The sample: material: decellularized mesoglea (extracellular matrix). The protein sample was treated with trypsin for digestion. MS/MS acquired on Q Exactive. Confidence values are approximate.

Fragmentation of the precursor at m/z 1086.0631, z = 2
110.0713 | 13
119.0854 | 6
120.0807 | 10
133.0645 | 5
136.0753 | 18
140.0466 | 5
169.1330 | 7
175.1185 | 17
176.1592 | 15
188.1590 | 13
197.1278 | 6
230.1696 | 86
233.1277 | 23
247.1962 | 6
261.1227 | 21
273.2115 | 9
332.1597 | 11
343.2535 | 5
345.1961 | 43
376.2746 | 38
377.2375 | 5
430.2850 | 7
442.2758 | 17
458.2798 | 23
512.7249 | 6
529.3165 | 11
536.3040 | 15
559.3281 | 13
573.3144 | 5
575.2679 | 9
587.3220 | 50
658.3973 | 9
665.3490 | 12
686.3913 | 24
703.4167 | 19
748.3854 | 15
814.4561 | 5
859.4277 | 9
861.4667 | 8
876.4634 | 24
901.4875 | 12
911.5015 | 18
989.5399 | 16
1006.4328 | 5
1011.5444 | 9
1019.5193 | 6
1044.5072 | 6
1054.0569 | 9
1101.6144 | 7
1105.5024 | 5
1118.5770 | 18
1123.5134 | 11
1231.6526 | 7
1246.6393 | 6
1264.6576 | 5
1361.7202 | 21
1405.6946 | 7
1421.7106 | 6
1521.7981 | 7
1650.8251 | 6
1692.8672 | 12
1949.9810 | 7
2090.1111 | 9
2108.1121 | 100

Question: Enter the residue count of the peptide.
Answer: It has 13 residues.

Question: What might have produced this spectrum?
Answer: (+229.16)-DLEVW(+3.99)IEQLM(+15.99)EC(+57.02)K(+229.16) (confidence 0.90)

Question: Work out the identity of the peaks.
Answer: y1 376.2746, y2 536.3040, y3 665.3490, b1 345.1961, b2 458.2798, b3 587.3220, b4 686.3913, b5 876.4634, b6 989.5399, b8 1246.6393, y4-CH4SO 748.3854, y5-CH4SO 861.4667, y8-CH4SO 1231.6526, a2 430.2850, a3 559.3281, a4 658.3973, precursor-CH4SO^2 1054.0569, whole tag 230.1696

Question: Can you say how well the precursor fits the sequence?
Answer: Error +2.8 ppm vs. calculated m/z 1086.0601.